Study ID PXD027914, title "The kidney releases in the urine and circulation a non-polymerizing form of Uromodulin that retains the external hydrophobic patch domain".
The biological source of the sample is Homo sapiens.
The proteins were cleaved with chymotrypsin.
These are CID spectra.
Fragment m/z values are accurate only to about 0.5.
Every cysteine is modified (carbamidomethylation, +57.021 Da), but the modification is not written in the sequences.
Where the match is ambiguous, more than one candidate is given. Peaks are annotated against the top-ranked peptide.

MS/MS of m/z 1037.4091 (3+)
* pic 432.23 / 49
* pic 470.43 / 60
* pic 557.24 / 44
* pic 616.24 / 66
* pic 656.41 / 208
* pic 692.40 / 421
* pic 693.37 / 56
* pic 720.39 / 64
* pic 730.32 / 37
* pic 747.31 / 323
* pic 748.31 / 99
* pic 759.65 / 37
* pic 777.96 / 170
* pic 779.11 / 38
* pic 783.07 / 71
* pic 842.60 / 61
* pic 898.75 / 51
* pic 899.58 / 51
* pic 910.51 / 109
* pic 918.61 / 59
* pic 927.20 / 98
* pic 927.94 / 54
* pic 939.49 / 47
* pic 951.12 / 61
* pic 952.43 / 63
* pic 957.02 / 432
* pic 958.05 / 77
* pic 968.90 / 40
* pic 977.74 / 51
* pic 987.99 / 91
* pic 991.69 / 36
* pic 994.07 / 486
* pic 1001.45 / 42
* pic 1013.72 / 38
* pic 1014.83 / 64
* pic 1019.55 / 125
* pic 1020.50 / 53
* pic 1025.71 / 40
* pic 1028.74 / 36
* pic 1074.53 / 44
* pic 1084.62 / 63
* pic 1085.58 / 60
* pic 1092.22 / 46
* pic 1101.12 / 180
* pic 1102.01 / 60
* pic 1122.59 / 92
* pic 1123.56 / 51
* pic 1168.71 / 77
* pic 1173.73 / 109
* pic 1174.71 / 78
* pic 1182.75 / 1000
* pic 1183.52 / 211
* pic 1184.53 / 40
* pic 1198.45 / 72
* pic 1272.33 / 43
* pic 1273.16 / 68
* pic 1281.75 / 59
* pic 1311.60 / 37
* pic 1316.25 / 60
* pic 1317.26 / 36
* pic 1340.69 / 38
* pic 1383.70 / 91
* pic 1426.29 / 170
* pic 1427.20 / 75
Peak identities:
- 432.23: b3
- 656.41: b10++
- 720.39: b12++
- 730.32: y6-NH3
- 747.31: y6
- 748.31: y6 isotope
- 777.96: b13++
- 899.58: b15++
- 910.51: y7
- 939.49: b7
- 957.02: b16++
- 994.07: b24+++
- 1101.12: b18++
- 1182.75: b19++
- 1198.45: y9
- 1311.60: b10
- 1426.29: b23++
Top hit: RCDHVRDCPDGADENDCQYPTCEQL
Match confidence: 99%
Close rivals: n/a
Chemical formula: C121H184N40O49S4
Monoisotopic mass: 3109.2019 Da
Error: +1.2 ppm
Intensity explained: 51%
Bonds covered: 11 of 24
Observed mass: 3109.205 Da
Order not fixed by the main ion series: R1-D3, H4-D7, C8-D10, G11-A12, E14-N15, C17-Q18, P20-E23